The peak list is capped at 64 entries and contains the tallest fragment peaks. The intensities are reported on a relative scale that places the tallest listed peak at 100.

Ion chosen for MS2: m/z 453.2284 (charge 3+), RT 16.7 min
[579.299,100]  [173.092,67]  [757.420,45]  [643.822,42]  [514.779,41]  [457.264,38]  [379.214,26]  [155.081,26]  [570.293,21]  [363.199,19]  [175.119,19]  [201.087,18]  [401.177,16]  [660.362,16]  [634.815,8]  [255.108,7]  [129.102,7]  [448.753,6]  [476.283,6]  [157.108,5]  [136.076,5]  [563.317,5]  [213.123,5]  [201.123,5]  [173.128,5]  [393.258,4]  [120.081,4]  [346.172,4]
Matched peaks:
175.119 → y1
363.199 → y3
476.283 → y4
563.317 → y5
660.362 → y6
757.420 → y7
379.214 → y7²⁺
457.264 → y8²⁺
514.779 → y9²⁺
579.299 → y10²⁺
643.822 → y11²⁺
201.087 → b2
157.108 → y1-H2O
346.172 → y3-NH3
448.753 → y8-NH3²⁺
570.293 → y10-H2O²⁺
634.815 → y11-H2O²⁺
173.092 → a2
173.128 → int. SL-CO
201.123 → int. SL
401.177 → int. EDR
Suggested sequence: AEEDRPPSLSTR (confidence 99%)
Modifications: none
Chemical formula: C55H92N18O22
Precursor mass error: +0.0 ppm
Share of listed intensity explained: 90%
Bonds covered: 10 of 11
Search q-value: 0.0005
Protein match: Alpha-1,2-mannosidase family protein, putative (AFUA_1G10790, Q4WT26)
Protein positions: 777-788
Termini: one end was not made by the enzyme
Order not fixed by the main ion series: S10-T11

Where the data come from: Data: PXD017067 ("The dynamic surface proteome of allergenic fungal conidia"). The sample: material: resting conidia. Digest: trypsin. The mass spectrometer was Q Exactive.